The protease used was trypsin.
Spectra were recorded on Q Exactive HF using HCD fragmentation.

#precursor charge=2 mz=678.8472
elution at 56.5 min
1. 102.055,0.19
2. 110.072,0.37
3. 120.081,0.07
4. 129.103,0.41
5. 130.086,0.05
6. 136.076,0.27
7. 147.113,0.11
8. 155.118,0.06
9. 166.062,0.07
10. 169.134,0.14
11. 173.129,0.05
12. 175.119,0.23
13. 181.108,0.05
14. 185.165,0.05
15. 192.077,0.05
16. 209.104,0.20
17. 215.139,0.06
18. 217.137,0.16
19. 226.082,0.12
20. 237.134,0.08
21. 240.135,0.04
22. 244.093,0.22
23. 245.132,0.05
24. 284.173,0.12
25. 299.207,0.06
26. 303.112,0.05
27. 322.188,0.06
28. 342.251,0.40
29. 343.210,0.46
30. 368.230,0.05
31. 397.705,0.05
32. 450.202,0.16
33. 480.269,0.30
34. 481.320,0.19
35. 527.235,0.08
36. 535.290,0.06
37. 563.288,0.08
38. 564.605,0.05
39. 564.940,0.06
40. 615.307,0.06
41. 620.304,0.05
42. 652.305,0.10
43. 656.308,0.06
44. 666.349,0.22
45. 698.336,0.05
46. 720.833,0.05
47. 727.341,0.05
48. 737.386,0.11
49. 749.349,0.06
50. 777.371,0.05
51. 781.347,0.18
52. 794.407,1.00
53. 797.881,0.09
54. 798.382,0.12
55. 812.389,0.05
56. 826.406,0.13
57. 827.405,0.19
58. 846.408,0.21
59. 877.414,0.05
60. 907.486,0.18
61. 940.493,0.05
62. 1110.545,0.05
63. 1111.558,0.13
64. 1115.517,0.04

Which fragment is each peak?
y1 175.119, y3 343.210, y4 480.269, y5 666.349, y6 737.386, y7 794.407, y7 2+ 397.705, y8 907.486, b3 299.207, b4 450.202, b5 563.288, b6 620.304, b8 877.414, y7-NH3 777.371, a5 535.290, imm H 110.072

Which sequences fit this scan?
KVAC[Trioxidation]IGAWHPAR - 0.90

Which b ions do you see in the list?
b3, b4, b5, b6 and b8.

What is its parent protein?
Large ribosomal subunit protein uL3 (RPL3, P39023), residues 250 to 261 (shared; other genes: 1).